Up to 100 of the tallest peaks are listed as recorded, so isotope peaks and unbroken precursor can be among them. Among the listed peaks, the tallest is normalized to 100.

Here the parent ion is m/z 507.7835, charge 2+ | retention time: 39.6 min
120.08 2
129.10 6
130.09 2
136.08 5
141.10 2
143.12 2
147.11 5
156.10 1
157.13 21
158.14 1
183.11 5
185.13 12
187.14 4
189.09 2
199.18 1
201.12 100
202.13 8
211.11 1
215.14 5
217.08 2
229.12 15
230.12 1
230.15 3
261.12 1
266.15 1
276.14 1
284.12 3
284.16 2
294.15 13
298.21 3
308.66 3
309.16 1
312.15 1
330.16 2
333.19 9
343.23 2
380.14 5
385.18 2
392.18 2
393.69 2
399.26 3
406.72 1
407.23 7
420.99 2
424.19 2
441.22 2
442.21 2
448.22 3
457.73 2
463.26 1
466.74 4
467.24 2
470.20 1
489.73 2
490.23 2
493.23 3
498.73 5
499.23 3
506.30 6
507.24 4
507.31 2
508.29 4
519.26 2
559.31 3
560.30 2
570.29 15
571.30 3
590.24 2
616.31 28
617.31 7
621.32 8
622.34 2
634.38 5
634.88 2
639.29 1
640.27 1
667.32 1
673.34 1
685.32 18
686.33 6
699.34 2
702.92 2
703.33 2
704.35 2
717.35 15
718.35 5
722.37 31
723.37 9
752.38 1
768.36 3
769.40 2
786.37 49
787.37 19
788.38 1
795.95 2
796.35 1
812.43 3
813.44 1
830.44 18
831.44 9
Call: ALLTPADWK (prob. 99%)
Monoisotopic mass: 1013.5546 Da
Peaks accounted for: {"147.11": "y1 +K", "333.19": "y2 +W", "448.22": "y3 +D", "519.26": "y4 +A", "616.31": "y5 +P", "308.66": "y5++", "717.35": "y6 +T", "830.44": "y7 +L", "185.13": "b2 +AL", "298.21": "b3 +L", "399.26": "b4 +T", "129.10": "y1-H2O", "130.09": "y1-NH3", "699.34": "y6-H2O", "812.43": "y7-H2O", "406.72": "y7-H2O++", "463.26": "y8-H2O++", "157.13": "a2", "284.12": "int(PAD)", "470.20": "int(PADW)", "158.14": "a2 13C", "309.16": "y5++ 13C", "617.31": "y5 13C", "718.35": "y6 13C", "813.44": "y7-H2O 13C", "831.44": "y7 13C"}

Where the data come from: The protein sample was treated with trypsin for digestion. Spectra were acquired by HCD fragmentation; the instrument was LTQ Orbitrap Elite.